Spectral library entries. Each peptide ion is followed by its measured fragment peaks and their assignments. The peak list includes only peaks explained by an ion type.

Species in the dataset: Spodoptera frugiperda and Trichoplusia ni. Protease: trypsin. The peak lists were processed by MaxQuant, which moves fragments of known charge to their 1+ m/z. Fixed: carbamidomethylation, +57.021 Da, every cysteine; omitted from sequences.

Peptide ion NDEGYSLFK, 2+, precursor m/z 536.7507
120.081  14 imm F
129.102  14 y1-H2O
130.086  9 y1-NH3
136.076  12 imm Y
147.113  26 y1
202.082  22 a2
213.051  12 b2-NH3
230.077  36 b2
294.182  43 y2
308.126  8 internal GYS
359.119  13 b3
407.265  18 y3
494.296  41 y4
657.364  16 y5
714.384  100 y6
825.416  22 y7-H2O
843.427  63 y7
958.454  33 y8
Chance of being right: 99%

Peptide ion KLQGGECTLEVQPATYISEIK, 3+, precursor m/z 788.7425
129.102  10 y1-H2O
136.075  3 imm Y
147.113  5 y1
169.096  4 internal PA
243.134  4 internal LE
260.196  3 y2
370.245  4 b3
433.211  4 internal PATY
476.267  7 y4
511.280  4 y9 2+
589.354  4 y5
752.423  5 y6
853.476  5 y7
874.414  18 b8
924.519  7 y8
987.488  19 b9
1004.540  5 y9-NH3
1021.558  100 y9
1116.537  52 b10
1132.606  5 y10-NH3
1215.608  17 b11
1248.695  5 y11
Chance of being right: 99%

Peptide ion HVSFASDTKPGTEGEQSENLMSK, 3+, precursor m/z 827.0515
129.102  31 y1-H2O
147.113  7 y1
209.140  95 a2
234.144  32 y2
237.135  79 b2
324.164  6 b3
365.187  19 y3
542.265  5 b5
744.338  24 b7
808.383  8 y7
936.429  7 y8
1122.007  26 y21 2+
1122.520  46 y10
1251.561  7 y11
1506.675  100 y14
Chance of being right: 99%

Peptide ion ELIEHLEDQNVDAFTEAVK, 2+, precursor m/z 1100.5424
147.113  33 y1
215.139  25 a2
243.135  47 b2
246.182  26 y2
267.111  24 internal EH
302.137  15 internal TEA
317.219  37 y3
380.193  29 internal IEH
446.262  20 y4
547.311  35 y5
594.327  44 a5
604.313  36 b5-H2O
622.325  80 b5
694.377  24 y6
735.411  58 b6
765.419  51 y7
864.449  44 b7
880.441  40 y8
961.470  30 b8-H2O
979.484  72 b8
1091.545  19 prec-H2O 2+
1093.557  24 y10
1107.529  17 b9
1204.580  37 y11-NH3
1221.580  23 b10
1302.630  15 b11-H2O
1320.641  30 b11
1336.634  59 y12
1435.674  52 b12
1465.682  100 y13
1506.709  55 b13
1578.772  83 y14
1653.772  29 b14
1715.832  74 y15
1844.867  24 y16
Chance of being right: 99%